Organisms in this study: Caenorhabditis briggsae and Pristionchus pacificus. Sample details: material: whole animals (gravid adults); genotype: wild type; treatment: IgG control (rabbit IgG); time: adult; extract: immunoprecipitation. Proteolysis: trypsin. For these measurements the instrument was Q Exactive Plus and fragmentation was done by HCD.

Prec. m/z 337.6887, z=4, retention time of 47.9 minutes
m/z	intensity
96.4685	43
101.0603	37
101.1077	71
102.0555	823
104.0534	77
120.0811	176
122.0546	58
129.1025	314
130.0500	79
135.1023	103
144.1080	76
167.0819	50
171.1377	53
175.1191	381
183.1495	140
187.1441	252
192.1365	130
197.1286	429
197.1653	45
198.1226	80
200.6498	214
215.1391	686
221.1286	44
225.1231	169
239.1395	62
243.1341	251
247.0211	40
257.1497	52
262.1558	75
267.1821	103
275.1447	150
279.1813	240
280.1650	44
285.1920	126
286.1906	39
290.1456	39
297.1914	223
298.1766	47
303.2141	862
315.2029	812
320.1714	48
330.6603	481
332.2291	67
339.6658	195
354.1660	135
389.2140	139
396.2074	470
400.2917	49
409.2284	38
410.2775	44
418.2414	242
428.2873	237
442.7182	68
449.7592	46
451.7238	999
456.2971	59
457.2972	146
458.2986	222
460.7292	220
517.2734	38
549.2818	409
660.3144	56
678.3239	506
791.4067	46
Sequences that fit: {"KSVIELEMDKR": "99%"}
Mods: none; Elemental formula: C57H102N16O19S; Matched intensity: 68%; Bonds covered: 8 of 10; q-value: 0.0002
Assignments: 101.1077: a1; 102.0555: imm. E; 104.0534: imm. M; 175.1191: y1; 198.1226: b2-H2O; 215.1391: IE-CO internal; 225.1231: IE-H2O internal; 243.1341: IE internal; 275.1447: y4++; 286.1906: y2-NH3; 297.1914: b3-H2O; 298.1766: b3-NH3; 303.2141: y2; 315.2029: b3; 330.6603: y5-H2O++; 339.6658: y5++; 396.2074: y6++; 400.2917: a4; 410.2775: b4-H2O; 418.2414: y3; 428.2873: b4; 451.7238: y7-H2O++; 460.7292: y7++; 517.2734: y8++; 549.2818: y4; 660.3144: y5-H2O; 678.3239: y5; 791.4067: y6